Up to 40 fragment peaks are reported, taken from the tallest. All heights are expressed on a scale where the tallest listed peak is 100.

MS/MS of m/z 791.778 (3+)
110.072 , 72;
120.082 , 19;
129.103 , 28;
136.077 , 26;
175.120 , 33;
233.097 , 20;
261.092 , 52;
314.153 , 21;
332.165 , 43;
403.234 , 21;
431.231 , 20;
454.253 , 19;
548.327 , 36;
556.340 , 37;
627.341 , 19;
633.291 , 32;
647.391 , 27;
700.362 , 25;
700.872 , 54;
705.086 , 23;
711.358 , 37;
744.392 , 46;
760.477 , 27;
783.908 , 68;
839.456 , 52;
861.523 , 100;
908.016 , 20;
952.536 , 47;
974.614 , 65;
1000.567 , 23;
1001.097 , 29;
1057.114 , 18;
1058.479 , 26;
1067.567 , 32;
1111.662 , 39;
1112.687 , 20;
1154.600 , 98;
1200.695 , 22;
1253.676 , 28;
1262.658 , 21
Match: MELGKENALYIHLTLVPYLR [secure]
Elemental formula: C110H177N27O29S
Theoretical neutral mass: 2372.2926 Da
Matched intensity: 46%
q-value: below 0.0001
Order not shown by the fragments: M1-E2, G4-K5, E6-I11, P17-L19
Explained peaks: 861.523 y7, 110.072 immonium H, 974.614 y8, 261.092 b2, 1111.662 y9, 556.340 y9^2, 548.327 y4, 175.120 y1, 760.477 y6, 647.391 y5, 136.077 immonium Y, 700.362 b12^2, 705.086 y18^3, 1000.567 y17^2, 1262.658 b11, 233.097 a2, 908.016 y15^2, 1057.114 y18^2

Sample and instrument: Sample details: material: cells; genotype: wild type; treatment: electron donor: ethanol; dose: 20 mM; medium: sulfate basal medium with cobalt and vitamin B12; time: mid-exponential phase. The enzyme used for digestion was trypsin. Run on Orbitrap Exploris 480, fragmented with HCD.